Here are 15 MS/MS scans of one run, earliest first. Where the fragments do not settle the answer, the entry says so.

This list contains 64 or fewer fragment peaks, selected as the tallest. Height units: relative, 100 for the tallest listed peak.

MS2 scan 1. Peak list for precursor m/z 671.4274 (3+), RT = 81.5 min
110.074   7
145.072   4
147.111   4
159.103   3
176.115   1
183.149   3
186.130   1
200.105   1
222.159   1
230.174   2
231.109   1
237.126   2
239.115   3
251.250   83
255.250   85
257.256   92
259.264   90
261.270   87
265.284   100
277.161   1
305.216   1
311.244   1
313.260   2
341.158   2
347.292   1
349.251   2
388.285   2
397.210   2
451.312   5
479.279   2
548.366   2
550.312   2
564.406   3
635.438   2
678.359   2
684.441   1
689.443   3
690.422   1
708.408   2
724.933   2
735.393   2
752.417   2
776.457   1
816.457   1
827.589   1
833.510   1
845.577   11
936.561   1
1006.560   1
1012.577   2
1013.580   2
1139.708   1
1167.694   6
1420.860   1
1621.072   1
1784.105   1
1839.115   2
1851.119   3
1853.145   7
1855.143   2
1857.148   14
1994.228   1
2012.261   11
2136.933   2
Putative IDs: {"[+304.2071]-SSAQGK[+304.2071]PLALK[+304.2071]": "90%"}
Explained intensity: 7%; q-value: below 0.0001; Order not shown by the fragments: S1-S2, Q4-G5, P7-L8
Peak labels:
305.216 → intact tag
451.312 → y1
479.279 → b2
550.312 → b3
564.406 → y2
635.438 → y3
724.933 → b9++
735.393 → b5
845.577 → y5
1167.694 → b6
2012.261 → parent

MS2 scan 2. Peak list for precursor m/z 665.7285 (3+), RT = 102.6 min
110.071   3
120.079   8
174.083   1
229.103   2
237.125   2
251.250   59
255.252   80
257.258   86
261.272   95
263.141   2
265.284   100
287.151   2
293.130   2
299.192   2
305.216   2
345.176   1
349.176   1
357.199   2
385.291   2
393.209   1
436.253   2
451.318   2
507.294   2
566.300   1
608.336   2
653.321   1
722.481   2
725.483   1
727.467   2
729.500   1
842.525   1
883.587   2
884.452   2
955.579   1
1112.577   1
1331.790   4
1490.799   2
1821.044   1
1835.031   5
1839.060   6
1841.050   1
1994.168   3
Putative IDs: {"[+304.2071]-MATFEIDK[+304.2071]K[+304.2071]": "90%"}
Explained intensity: 4%; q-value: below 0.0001; Order not shown by the fragments: F4-E5, I6-D7
Peak labels:
120.079 → F immonium
305.216 → intact tag
436.253 → b1
451.318 → y1
507.294 → b2
608.336 → b3
884.452 → b5
1112.577 → b7

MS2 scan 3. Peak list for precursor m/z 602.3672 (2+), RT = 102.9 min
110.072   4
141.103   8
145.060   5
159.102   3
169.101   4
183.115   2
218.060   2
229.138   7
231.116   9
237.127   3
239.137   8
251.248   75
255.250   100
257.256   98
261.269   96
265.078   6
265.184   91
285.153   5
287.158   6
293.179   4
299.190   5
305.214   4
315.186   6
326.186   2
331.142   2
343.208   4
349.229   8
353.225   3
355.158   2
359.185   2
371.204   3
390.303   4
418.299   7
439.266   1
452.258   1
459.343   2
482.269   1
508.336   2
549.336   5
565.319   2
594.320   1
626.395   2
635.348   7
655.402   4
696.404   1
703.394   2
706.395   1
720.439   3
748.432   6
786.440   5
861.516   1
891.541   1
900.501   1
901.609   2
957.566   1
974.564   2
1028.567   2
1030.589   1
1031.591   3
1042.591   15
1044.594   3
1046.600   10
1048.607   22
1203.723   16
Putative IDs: {"[+304.2071]-LC[+57.0215]GILPAR": "90%"}
Explained intensity: 8%; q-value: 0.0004; Order not shown by the fragments: P6-R8
Peak labels:
305.214 → intact tag
343.208 → y3
390.303 → a1
418.299 → b1
439.266 → y4-NH3
626.395 → y6
635.348 → b3
720.439 → a4
748.432 → b4
861.516 → b5
1203.723 → parent

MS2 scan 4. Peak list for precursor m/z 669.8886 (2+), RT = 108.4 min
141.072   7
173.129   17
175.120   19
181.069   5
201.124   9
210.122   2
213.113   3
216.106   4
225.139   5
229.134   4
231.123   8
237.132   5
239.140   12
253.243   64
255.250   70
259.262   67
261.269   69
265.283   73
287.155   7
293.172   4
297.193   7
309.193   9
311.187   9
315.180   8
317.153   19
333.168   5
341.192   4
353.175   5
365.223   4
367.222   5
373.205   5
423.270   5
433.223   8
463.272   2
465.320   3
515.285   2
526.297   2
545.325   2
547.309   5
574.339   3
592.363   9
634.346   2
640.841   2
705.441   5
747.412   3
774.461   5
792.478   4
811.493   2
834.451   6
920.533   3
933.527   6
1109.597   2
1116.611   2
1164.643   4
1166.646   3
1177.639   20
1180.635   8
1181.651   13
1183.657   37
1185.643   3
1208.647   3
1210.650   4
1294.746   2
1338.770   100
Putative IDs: {"[+304.2071]-TVSLSQMLR": "90%"}
Explained intensity: 21%; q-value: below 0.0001; Order not shown by the fragments: M7-L8
Peak labels:
175.120 → y1
547.309 → y4
592.363 → b3
634.346 → y5
705.441 → b4
747.412 → y6
774.461 → b5-H2O
792.478 → b5
834.451 → y7
920.533 → b6
933.527 → y8
1164.643 → b8
1338.770 → parent

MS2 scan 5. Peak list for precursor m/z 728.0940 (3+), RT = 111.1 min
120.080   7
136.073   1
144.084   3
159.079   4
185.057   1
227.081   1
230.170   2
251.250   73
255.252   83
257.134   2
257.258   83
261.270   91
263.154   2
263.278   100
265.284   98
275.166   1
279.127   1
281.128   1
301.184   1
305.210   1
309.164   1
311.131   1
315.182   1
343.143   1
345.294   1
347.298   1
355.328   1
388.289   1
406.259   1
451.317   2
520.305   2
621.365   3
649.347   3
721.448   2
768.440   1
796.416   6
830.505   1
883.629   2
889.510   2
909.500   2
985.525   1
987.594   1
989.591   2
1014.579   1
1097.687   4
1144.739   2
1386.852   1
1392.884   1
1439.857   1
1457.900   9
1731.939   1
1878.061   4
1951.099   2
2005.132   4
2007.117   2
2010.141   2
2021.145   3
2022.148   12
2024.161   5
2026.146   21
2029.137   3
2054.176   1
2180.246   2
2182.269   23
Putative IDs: {"[+304.2071]-TNEFLENFK[+304.2071]K[+304.2071]": "90%"}
Explained intensity: 8%; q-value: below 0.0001; Order not shown by the fragments: N7-F8
Peak labels:
120.080 → F immonium
406.259 → b1
451.317 → y1
520.305 → b2
621.365 → a3
649.347 → b3
796.416 → b4
883.629 → y2
909.500 → b5
1144.739 → y4
1386.852 → y6
1731.939 → b9
2182.269 → parent

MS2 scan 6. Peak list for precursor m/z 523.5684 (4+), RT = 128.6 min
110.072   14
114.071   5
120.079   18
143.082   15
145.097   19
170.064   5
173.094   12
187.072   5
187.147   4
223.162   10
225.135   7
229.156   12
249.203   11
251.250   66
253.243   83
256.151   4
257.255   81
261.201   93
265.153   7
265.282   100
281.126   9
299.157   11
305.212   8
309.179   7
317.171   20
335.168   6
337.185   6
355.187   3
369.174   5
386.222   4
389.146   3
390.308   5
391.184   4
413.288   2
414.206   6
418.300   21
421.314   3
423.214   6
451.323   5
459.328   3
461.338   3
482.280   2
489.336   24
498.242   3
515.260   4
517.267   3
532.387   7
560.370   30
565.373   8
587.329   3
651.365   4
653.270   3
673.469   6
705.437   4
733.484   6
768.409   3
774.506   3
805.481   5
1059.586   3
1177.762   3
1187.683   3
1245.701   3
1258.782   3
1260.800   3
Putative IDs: {"[+304.2071]-LAALTAADRVPWAK[+304.2071]": "90%"}
Explained intensity: 13%; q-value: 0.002; Order not shown by the fragments: A6-V10, P11-A13
Peak labels:
390.308 → a1
418.300 → b1
451.323 → y1
461.338 → a2
489.336 → b2
532.387 → a3
560.370 → b3
673.469 → b4
774.506 → b5
805.481 → y4

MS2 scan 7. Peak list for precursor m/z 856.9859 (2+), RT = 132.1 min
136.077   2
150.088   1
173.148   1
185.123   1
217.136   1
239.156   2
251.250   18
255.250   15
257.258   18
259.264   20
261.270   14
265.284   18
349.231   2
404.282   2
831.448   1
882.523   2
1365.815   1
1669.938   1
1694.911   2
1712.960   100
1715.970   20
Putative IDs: {"[+304.2071]-VYTLTPFLANNR": "60%"}
Peak labels:
136.077 → Y immonium
404.282 → b1
831.448 → y7
882.523 → b5
1712.960 → parent

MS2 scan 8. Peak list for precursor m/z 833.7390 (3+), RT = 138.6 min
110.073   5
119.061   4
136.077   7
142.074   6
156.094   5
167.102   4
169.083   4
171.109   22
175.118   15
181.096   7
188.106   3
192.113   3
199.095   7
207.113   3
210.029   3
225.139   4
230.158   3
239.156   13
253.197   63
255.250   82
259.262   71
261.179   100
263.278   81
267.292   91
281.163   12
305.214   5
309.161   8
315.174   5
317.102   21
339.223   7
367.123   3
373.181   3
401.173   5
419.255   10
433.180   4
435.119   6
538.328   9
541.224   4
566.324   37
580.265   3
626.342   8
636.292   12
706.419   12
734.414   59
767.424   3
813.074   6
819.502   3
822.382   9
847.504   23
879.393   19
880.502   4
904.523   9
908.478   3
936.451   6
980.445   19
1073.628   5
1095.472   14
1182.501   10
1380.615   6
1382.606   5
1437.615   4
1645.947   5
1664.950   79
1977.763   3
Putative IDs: {"[+304.2071]-NFPAIGGTGPTSDTGWGC[+57.0215]MLR": "99%"}
Explained intensity: 26%; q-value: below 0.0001; Order not shown by the fragments: P3-A4, G7-T8, P10-T11, G17-L20
Peak labels:
175.118 → y1
305.214 → intact tag
419.255 → b1
538.328 → a2
566.324 → b2
636.292 → y5
706.419 → a4
734.414 → b4
819.502 → a5
822.382 → y6
847.504 → b5
879.393 → y7
904.523 → b6
980.445 → y8
1095.472 → y9
1182.501 → y10
1380.615 → y12
1437.615 → y13

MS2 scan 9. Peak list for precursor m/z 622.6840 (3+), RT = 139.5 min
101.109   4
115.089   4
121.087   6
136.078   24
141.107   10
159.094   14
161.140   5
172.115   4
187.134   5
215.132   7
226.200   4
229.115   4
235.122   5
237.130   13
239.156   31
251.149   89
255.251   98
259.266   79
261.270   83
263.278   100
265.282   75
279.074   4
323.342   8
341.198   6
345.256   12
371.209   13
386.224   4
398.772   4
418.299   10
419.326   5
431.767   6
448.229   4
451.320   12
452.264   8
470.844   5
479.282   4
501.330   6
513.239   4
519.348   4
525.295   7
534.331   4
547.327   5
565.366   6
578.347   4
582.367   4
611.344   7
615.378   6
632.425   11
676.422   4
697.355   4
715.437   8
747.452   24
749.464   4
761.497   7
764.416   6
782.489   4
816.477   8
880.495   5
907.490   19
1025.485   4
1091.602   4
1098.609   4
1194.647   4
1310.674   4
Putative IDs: {"[+304.2071]-ITLDC[+57.0215]IMTYK[+304.2071]": "90%"}
Explained intensity: 12%; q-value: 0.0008; Order not shown by the fragments: I6-M7, T8-Y9
Peak labels:
136.078 → Y immonium
418.299 → b1
451.320 → y1
501.330 → b2-H2O
519.348 → b2
632.425 → b3
715.437 → y3
747.452 → b4
907.490 → b5

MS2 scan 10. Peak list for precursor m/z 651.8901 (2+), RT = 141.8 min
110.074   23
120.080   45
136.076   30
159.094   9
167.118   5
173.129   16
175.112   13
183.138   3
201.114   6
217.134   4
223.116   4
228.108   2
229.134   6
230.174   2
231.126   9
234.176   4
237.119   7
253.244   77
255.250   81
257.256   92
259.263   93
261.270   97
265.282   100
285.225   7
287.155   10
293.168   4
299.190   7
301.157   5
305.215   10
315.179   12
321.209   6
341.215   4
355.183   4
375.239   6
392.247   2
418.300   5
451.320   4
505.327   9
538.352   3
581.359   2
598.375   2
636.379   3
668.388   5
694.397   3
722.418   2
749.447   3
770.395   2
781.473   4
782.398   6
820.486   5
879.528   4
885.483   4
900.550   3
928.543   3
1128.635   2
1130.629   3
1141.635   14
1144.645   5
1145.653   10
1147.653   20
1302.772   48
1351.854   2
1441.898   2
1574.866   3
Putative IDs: {"[+304.2071]-LYSLFLSR": "90%"}
Explained intensity: 17%; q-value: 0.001; Order not shown by the fragments: L6-R8
Peak labels:
120.080 → F immonium
136.076 → Y immonium
305.215 → intact tag
375.239 → y3
418.300 → b1
581.359 → b2
668.388 → b3
722.418 → y6
781.473 → b4
885.483 → y7
900.550 → a5
928.543 → b5
1302.772 → parent

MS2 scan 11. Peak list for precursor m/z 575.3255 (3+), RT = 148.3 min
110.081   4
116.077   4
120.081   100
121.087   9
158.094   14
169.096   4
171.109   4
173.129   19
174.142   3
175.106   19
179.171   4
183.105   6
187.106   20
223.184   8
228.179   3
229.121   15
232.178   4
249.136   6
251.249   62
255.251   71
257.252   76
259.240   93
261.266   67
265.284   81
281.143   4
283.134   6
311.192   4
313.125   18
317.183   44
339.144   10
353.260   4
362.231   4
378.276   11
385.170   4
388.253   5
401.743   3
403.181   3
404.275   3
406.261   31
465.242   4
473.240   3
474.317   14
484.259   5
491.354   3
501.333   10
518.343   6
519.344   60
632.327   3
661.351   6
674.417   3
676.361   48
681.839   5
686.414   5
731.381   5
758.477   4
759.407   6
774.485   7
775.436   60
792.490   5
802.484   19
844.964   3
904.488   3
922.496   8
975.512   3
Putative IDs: {"[+304.2071]-TIPWFVSDVTVR": "90%"}
Explained intensity: 32%; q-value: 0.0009; Order not shown by the fragments: P3-W4, S7-R12
Peak labels:
120.081 → F immonium
158.094 → y1-NH3
403.181 → int(SDVT)
406.261 → b1
491.354 → a2
501.333 → b2-H2O
519.344 → b2
676.361 → y6
774.485 → a4
775.436 → y7
802.484 → b4
904.488 → y8-H2O
922.496 → y8

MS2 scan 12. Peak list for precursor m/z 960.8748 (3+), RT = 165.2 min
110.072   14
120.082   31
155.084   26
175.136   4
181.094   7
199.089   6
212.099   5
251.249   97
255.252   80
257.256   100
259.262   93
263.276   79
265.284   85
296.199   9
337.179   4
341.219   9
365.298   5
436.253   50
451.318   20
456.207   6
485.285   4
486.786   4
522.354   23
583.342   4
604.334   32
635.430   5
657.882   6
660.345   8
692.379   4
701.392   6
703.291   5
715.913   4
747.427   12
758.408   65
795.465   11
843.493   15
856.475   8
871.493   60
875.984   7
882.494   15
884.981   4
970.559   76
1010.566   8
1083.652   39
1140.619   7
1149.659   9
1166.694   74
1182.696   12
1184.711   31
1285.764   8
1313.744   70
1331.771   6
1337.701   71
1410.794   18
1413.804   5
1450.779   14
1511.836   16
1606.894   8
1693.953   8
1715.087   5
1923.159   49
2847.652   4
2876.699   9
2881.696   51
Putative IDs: {"[+304.2071]-ANNPGIVLTFVLPTEQSC[+57.0215]LAK[+304.2071]": "99%"}
Explained intensity: 42%; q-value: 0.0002; Order not shown by the fragments: A1-N3, P13-E15
Peak labels:
120.082 → F immonium
451.318 → y1
456.207 → int(PTEQ)
522.354 → y2
604.334 → b3
635.430 → y3
660.345 → y9-H2O++
701.392 → b4
758.408 → b5
795.465 → y4
843.493 → a6
871.493 → b6
882.494 → y5
970.559 → b7
1010.566 → y6
1083.652 → b8
1166.694 → b9-H2O
1184.711 → b9
1313.744 → b10-H2O
1331.771 → b10
1337.701 → y9
1413.804 → b11-NH3
1450.779 → y10

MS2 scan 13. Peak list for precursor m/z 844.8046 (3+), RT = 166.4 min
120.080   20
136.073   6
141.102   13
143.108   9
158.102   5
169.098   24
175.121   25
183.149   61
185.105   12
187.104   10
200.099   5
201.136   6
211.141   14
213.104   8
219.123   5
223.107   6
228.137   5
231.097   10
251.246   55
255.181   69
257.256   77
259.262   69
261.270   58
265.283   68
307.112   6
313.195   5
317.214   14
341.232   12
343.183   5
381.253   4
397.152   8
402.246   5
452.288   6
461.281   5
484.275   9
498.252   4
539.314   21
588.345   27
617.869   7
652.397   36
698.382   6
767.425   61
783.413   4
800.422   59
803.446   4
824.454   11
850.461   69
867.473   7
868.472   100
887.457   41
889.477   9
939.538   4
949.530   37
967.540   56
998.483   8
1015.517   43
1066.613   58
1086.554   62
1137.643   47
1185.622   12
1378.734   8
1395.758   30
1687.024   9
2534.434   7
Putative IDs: {"[+304.2071]-SFLDTVVAPLVAQSPDSVVQR": "99%"}
Explained intensity: 57%; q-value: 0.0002; Order not shown by the fragments: S1-F2, P9-L10, P15-D16, S17-V18, V19-Q20
Peak labels:
120.080 → F immonium
141.102 → int(AP-CO)
169.098 → int(AP)
175.121 → y1
343.183 → y6-H2O++
402.246 → y3
498.252 → int(PDSVV)
539.314 → b2
588.345 → y5
652.397 → b3
698.382 → y13++
767.425 → b4
800.422 → y7
824.454 → y16-NH3++
850.461 → b5-H2O
868.472 → b5
887.457 → y8
949.530 → b6-H2O
967.540 → b6
998.483 → y9-NH3
1015.517 → y9
1066.613 → b7
1086.554 → y10
1137.643 → b8
1185.622 → y11
1378.734 → y13-NH3
1395.758 → y13

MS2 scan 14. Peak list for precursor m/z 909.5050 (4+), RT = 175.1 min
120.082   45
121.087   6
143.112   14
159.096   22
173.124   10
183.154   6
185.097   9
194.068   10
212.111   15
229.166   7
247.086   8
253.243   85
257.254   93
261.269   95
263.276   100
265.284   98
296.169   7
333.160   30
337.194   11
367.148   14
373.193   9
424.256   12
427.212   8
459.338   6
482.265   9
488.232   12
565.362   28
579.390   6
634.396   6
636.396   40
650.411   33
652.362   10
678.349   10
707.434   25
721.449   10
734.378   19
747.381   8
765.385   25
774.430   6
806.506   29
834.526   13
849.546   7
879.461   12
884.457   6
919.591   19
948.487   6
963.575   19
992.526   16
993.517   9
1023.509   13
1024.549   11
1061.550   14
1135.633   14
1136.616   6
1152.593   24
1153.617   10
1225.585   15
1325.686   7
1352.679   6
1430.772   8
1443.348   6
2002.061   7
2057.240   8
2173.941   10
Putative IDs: {"[+304.2071]-AMNGSINC[+57.0215]SLINPNVIIDPFQILVAANK[+304.2071]": "90%"}
Explained intensity: 20%; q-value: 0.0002; Order not shown by the fragments: A1-G4, I6-N7, C8-L10, I11-I22, N27-K28
Peak labels:
120.082 → F immonium
121.087 → F immonium isotope
565.362 → y2
636.396 → y3
678.349 → b4
707.434 → y4
747.381 → b5-H2O
765.385 → b5
806.506 → y5
919.591 → y6
992.526 → b7
1352.679 → b10

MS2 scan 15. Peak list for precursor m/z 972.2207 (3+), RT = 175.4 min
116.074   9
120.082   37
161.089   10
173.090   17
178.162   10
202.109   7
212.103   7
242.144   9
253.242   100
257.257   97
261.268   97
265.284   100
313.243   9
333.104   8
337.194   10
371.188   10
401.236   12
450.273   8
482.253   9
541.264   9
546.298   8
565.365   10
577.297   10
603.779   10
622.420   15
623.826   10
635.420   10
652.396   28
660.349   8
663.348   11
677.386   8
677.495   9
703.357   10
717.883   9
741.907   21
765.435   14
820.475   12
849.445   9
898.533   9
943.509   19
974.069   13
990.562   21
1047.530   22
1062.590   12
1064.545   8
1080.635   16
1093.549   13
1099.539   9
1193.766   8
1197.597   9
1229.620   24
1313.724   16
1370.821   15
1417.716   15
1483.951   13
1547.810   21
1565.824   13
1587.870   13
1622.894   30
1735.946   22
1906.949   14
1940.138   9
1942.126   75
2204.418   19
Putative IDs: {"[+304.2071]-ETQSINSSLSTLGLVIMALSNK[+304.2071]": "90%"}
Explained intensity: 11%; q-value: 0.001; Order not shown by the fragments: E1-S7, S8-L12, G13-L14, I16-L19, N21-K22
Peak labels:
565.365 → y2
652.396 → y3
1047.530 → b7-NH3
1064.545 → b7
1080.635 → y7
1547.810 → b12-H2O
1565.824 → b12
1735.946 → b14

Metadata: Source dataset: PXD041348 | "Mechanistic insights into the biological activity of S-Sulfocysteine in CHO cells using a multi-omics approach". Sample origin: Cricetulus griseus. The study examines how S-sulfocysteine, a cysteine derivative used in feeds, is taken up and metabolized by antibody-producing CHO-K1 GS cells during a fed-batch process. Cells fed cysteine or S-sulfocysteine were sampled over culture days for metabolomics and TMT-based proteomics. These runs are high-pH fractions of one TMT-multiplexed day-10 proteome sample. The sample: run type: fraction series; strain: CHO-K1 GS; material: cells; extract: tryptic peptides, high pH reversed-phase fraction; fraction: fraction 4. Enzymatic digestion was performed using trypsin. MS/MS acquired on timsTOF Pro.